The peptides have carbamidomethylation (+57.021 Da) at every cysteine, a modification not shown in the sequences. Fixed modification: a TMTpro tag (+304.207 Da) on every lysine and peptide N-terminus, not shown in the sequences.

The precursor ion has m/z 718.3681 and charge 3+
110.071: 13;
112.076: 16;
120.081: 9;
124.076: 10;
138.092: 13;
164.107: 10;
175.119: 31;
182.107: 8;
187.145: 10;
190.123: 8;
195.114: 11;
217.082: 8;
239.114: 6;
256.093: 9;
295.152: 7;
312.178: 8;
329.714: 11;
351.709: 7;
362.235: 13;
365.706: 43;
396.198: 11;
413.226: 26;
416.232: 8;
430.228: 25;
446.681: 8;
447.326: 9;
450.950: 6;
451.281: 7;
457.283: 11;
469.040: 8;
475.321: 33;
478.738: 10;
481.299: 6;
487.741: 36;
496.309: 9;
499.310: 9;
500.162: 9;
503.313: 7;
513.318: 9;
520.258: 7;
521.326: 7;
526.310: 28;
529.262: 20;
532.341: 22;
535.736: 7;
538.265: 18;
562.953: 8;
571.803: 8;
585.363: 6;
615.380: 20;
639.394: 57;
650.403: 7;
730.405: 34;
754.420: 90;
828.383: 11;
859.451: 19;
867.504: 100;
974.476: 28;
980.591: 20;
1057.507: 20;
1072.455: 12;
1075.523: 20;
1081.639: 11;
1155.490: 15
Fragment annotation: y1 +R (175.119), y2 +H (312.178), y3 +T (413.226), y4 +I (526.310), y5 +I (639.394), y6 +D (754.420), y7 +I (867.504), y8 +I (980.591), y9 +T (1081.639), b1 +G (362.235), b2 +L (475.321), b3 +G (532.341), b5 +T[+79.9663]D (828.383), b7 +ED (1072.455), y2-NH3 (295.152), y3-NH3 (396.198), b4-H3PO4 (615.380), b5-H3PO4 (730.405), b6-H3PO4 (859.451), b7-H3PO4 (974.476), b8-H3PO4 (1075.523), b8-H2O (1155.490), a2 (447.326), DT internal (217.082), TH internal (239.114), Imm-H (110.071)
Ranking: {"GLGT[+79.9663]DEDTIIDIITHR": "99%"}
Modifications: phosphorylation on T4
Precursor error: +4.0 ppm
Share of listed intensity explained: 60%
Bonds covered: 13 of 15
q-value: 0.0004
Organism: Homo sapiens

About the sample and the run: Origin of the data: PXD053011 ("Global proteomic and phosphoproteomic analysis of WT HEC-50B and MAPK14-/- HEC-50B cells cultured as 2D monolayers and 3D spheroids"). The sample derives from Homo sapiens. Conditions of this sample: strain: HEC-50B; material: cells; time: 12 days culture; extract: phosphopeptides (Fe-NTA enrichment); mixed conditions: wild type and MAPK14 knockout, 2D monolayer and 3D spheroid; fraction: 2. Peptides were produced with trypsin as the protease. Spectra from Orbitrap Exploris 480, fragmentation method HCD.